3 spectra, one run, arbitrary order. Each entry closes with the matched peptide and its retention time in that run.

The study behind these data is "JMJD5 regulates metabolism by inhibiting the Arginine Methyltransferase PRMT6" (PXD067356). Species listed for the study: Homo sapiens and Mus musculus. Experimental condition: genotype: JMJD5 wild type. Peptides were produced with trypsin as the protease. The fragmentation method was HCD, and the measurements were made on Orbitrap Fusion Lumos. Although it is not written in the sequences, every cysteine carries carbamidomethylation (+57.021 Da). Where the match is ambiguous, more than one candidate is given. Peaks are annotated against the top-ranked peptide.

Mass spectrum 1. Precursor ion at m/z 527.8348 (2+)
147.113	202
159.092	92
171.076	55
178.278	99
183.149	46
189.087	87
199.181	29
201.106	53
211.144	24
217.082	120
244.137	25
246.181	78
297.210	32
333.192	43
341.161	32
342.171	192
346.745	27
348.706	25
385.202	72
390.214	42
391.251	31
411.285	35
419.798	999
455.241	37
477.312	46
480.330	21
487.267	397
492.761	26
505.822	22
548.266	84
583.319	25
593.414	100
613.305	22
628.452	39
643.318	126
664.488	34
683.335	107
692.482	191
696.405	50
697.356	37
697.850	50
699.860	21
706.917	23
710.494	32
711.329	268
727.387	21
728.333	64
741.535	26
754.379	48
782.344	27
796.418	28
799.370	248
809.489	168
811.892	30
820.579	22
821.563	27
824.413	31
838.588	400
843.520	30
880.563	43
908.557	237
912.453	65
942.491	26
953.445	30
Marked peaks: [(147.11, "y_1+ +K"), (246.18, "y_2+ +V"), (628.45, "y_5+ +RIL"), (741.54, "y_6+ +I"), (838.59, "y_7+ +P"), (419.80, "y_7++"), (477.31, "y_8++ +D"), (217.08, "b_2+ +TD"), (583.32, "b_5+ +PIR"), (696.41, "b_6+ +I"), (348.71, "b_6++"), (809.49, "b_7+ +L"), (908.56, "b_8+ +V"), (821.56, "y_7-NH3+"), (411.29, "y_7-NH3++"), (189.09, "a_2+"), (880.56, "a_8+"), (183.15, "int. PI-CO"), (211.14, "int. PI"), (480.33, "int. PIRI"), (593.41, "int. PIRIL"), (692.48, "int. PIRILV")]
Ranking:
  TDPIRILVK | 99%
tR = 43.5 min

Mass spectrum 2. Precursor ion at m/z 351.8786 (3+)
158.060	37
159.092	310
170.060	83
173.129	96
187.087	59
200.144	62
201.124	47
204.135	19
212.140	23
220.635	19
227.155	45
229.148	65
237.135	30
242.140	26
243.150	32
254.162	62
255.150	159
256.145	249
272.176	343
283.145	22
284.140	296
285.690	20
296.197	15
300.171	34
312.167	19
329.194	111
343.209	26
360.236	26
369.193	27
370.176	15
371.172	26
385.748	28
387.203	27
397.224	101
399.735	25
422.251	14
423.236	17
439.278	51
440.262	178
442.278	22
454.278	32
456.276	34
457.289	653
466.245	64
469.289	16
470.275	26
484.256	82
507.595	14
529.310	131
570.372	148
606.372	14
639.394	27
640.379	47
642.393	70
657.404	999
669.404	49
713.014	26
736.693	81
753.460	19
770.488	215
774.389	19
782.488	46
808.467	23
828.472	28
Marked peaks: [(204.14, "y_2+ +GK"), (360.24, "y_3+ +R"), (457.29, "y_4+ +P"), (229.15, "y_4++"), (570.37, "y_5+ +L"), (285.69, "y_5++"), (657.40, "y_6+ +S"), (770.49, "y_7+ +I"), (385.75, "y_7++"), (284.14, "b_2+ +PW"), (397.22, "b_3+ +I"), (484.26, "b_4+ +S"), (343.21, "y_3-NH3+"), (439.28, "y_4-H2O+"), (440.26, "y_4-NH3+"), (220.64, "y_4-NH3++"), (639.39, "y_6-H2O+"), (640.38, "y_6-NH3+"), (753.46, "y_7-NH3+"), (470.28, "y_8-NH3++"), (466.25, "b_4-H2O+"), (256.15, "a_2+"), (173.13, "int. IS-CO"), (201.12, "int. IS"), (254.16, "int. PR"), (272.18, "int. WI-CO"), (300.17, "int. WI"), (369.19, "int. WIS-H2O"), (387.20, "int. WIS"), (454.28, "int. SLPR"), (159.09, "immonium W")]
Ranking:
  PWISLPRGK | 99%
tR = 33.1 min

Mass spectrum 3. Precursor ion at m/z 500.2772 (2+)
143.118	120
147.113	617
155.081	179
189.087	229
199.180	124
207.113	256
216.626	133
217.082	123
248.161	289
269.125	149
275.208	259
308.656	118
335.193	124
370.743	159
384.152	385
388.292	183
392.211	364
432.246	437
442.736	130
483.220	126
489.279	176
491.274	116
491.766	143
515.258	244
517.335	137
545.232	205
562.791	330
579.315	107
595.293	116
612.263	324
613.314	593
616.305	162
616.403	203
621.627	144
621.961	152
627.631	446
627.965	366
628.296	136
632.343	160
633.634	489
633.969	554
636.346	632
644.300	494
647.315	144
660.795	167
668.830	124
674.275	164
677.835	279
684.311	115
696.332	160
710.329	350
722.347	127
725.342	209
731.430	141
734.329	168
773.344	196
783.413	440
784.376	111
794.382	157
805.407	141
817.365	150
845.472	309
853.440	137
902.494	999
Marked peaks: [(147.11, "y_1+ +K"), (275.21, "y_2+ +K"), (388.29, "y_3+ +I"), (517.34, "y_4+ +E"), (616.40, "y_5+ +V"), (731.43, "y_6+ +D"), (845.47, "y_7+ +N"), (902.49, "y_8+ +G"), (155.08, "b_2+ +PG"), (269.13, "b_3+ +N"), (384.15, "b_4+ +D"), (483.22, "b_5+ +V"), (612.26, "b_6+ +E"), (725.34, "b_7+ +I"), (853.44, "b_8+ +K"), (491.27, "precursor-H2O++"), (491.77, "precursor-NH3++")]
Ranking:
  PGNDVEIKK | 99%
tR = 27.2 min